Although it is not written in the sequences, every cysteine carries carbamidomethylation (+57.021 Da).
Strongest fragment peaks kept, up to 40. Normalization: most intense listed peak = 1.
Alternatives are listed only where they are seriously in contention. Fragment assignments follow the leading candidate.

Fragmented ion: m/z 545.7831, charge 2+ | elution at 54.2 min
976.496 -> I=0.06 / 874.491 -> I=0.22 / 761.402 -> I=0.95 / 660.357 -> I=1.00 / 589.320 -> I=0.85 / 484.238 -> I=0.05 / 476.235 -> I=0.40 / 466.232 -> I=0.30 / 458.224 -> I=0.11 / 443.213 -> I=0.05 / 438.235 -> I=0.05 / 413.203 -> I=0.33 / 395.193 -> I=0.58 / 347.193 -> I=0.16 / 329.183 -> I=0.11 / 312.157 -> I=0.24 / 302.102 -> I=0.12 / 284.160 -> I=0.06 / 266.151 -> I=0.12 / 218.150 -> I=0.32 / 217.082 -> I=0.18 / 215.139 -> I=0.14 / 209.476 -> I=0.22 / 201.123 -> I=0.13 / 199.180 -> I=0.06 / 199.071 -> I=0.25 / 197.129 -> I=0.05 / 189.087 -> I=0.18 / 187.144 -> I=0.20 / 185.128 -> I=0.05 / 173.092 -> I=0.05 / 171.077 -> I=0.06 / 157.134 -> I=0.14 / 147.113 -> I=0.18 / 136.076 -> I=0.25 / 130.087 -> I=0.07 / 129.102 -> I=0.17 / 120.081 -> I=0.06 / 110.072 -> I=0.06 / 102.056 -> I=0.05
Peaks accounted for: a1 (102.056); y1-H2O (129.102); y1-NH3 (130.087); y1 (147.113); internal AI-CO (157.134); internal TA (173.092); internal AI (185.128); internal LT-CO (187.144); a2 (189.087); internal LT-H2O (197.129); b2-H2O (199.071); y2-NH3 (201.123); internal LT (215.139); b2 (217.082); y2 (218.150); b3-H2O (312.157); y3-H2O (329.183); y3 (347.193); b4-H2O (413.203); internal AIEE (443.213); y4-H2O (458.224); y4 (476.235); b5-H2O (484.238); y5 (589.320); y6 (660.357); y7 (761.402); y8 (874.491)
Interpretation: ESLTAIEEAK
Confidence in the match: almost certain
Modified residues: none
Formula: C46H79N11O19
Monoisotopic mass: 1089.5554 Da
Mass error: -3.4 ppm
Intensity explained: 77%
Cleavages seen: 8 of 9
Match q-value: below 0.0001
Source protein: Nucleoid occlusion protein (BSQ49_10740, A0A3Q8CKW1)
Observed mass: 1089.552 Da

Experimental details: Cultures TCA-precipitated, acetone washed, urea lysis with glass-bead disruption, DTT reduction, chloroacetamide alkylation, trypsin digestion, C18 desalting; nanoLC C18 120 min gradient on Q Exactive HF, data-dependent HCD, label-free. Conditions of this sample: organism: Liquorilactobacillus hordei; strain: TMW 1.1822; material: whole culture cells; treatment: none (single culture); time: 10 hour; medium: water kefir medium. Digestion enzyme: trypsin. Acquisition: HCD on Q Exactive HF.